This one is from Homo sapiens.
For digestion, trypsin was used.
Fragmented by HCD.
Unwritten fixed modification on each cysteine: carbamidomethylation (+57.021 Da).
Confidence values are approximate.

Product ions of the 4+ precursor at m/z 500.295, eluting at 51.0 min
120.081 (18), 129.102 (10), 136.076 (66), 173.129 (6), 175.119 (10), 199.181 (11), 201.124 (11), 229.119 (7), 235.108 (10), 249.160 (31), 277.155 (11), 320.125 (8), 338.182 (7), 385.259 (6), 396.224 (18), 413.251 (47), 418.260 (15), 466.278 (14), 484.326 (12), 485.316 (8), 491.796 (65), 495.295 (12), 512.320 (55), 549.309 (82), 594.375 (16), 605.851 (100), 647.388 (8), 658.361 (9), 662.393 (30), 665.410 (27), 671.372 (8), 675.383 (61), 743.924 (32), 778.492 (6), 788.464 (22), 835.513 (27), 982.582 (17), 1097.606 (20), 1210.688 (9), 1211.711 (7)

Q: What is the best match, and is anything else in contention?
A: {"KGNLVYIIDFGLAKKYR": "99%"}

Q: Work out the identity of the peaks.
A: y(10)^2 = 605.851, y(9)^2 = 549.309, Y immonium = 136.076, y(8)^2 = 491.796, b(6) = 675.383, b(5) = 512.320, b(4) = 413.251, y(12)^2 = 743.924, int. YI-28 = 249.160, y(11)^2 = 662.393, y(7) = 835.513, y(5) = 665.410, b(7) = 788.464, y(9) = 1097.606, F immonium = 120.081, b(4)-17 = 396.224, y(8) = 982.582, y(4) = 594.375, y(7)^2 = 418.260, y(3) = 466.278, b(5)-17 = 495.295, a(5) = 484.326, int. YI = 277.155, int. ID-28 = 201.124, y(1) = 175.119, y(10) = 1210.688, b(6)-17 = 658.361, int. DFG = 320.125, a(6) = 647.388, int. ID = 229.119, y(2) = 338.182, y(6) = 778.492, a(4) = 385.259

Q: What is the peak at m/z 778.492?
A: The ion y(6) accounts for m/z 778.492: the last 6 residues (LAKKYR), charge 1+.

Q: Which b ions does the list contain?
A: b4, b5, b6 and b7.

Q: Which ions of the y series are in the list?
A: y1, y2, y3, y4, y5, y6, y7, y8, y9, y10, y11 and y12.

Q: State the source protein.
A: Casein kinase I isoform delta (CSNK1D, P48730), residues 141 to 157 (shared; other genes: 1).